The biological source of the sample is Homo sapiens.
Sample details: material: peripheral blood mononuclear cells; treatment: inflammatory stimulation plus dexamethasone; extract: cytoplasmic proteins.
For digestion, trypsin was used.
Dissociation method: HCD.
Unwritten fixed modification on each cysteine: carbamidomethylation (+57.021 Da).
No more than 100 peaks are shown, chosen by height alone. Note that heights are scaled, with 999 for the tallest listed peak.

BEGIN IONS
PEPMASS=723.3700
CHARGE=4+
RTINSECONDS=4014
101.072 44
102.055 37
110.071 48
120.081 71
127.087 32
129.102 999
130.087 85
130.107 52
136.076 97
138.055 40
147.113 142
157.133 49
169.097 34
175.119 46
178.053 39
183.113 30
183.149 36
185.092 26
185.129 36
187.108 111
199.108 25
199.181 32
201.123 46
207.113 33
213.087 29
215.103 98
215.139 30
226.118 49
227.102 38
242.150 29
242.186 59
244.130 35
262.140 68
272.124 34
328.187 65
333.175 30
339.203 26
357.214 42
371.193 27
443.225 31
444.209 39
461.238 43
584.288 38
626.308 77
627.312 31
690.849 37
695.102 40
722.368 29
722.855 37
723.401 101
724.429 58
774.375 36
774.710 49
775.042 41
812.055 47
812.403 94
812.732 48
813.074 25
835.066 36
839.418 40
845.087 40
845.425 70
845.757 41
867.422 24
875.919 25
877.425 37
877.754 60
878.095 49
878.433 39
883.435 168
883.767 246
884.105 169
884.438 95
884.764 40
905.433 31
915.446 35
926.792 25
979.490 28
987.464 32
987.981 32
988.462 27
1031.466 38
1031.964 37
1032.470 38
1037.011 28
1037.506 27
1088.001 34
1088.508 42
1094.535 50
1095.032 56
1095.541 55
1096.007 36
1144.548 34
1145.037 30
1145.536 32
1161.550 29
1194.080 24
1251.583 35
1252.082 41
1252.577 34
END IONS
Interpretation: LKDVLLQ[Deamidated]VDDERRNAEQYKDQADK
Reliability: less likely
Competing matches: LKDVLLQVDDERRN[Deamidated]AEQYKDQADK, less likely; LKDVLLQVDDERRNAEQ[Deamidated]YKDQADK, less likely
Same sequence; the site is what is uncertain.
Organism: Homo sapiens
Ions assigned, assuming the first:
- imm(Q), 101.072
- imm(E), 102.055
- y1-H2O, 129.102
- y1-NH3, 130.087
- y1-H2O isotope, 130.107
- imm(Y), 136.076
- y1, 147.113
- b2, 242.186
- y2-H2O, 244.130
- y2, 262.140
- internal-DVL, 328.187
- y3, 333.175
- b3-H2O, 339.203
- b3, 357.214
- y4-H2O, 443.225
- y4-NH3, 444.209
- y4, 461.238
- y14 3+, 584.288
- y23 4+, 695.102
- y20 3+, 812.403
- y20 3+ isotope, 812.732
- y20 3+ 2nd isotope, 813.074
- y21 3+, 845.425
- y21 3+ isotope, 845.757
- y7, 867.422
- y14 2+, 875.919
- b23 3+, 915.446
- y17-H2O 2+, 1031.466
- y17-H2O 2+ isotope, 1031.964
- y17-H2O 2+ 2nd isotope, 1032.470
- y18-H2O 2+, 1096.007
- y19 2+, 1161.550